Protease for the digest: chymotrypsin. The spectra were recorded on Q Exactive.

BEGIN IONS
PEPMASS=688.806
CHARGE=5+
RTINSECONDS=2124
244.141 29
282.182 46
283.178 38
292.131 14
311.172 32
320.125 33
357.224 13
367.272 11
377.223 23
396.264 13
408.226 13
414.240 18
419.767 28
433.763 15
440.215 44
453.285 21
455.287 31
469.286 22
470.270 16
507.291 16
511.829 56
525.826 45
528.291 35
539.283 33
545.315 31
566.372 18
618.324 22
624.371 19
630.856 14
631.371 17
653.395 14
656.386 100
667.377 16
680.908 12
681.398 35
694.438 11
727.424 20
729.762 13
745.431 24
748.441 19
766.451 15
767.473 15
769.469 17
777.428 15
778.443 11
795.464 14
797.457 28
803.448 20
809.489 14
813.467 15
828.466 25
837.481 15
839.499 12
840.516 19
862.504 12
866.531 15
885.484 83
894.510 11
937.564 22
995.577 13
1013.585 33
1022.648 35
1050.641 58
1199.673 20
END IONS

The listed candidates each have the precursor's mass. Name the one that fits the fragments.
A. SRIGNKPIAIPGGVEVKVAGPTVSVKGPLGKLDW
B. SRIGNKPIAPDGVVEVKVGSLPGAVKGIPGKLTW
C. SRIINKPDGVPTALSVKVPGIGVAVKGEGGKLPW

The peptide is SRIGNKPIAIPGGVEVKVAGPTVSVKGPLGKLDW (A). Matched b and y ion counts: 25 for A, 10 for B and 6 for C.

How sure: secure
Identified fragments: {"320.125": "y2", "618.324": "y5", "828.466": "y7", "885.484": "y8", "1013.585": "y9", "507.291": "y9++", "1199.673": "y11", "777.428": "y15++", "862.504": "y17++", "797.457": "y24+++", "244.141": "b2", "357.224": "b3", "414.240": "b4", "528.291": "b5", "656.386": "b6", "377.223": "b7++", "866.531": "b8", "433.763": "b8++", "937.564": "b9", "469.286": "b9++", "1050.641": "b10", "525.826": "b10++", "631.371": "b13++", "680.908": "b14++", "745.431": "b15++", "995.577": "y9-H2O", "1022.648": "a10", "282.182": "int PIA", "283.178": "int KGP", "311.172": "int PGGV", "396.264": "int KGPL", "440.215": "int PGGVE", "453.285": "int NKPI", "539.283": "int PGGVEV", "624.371": "int PLGKLD"}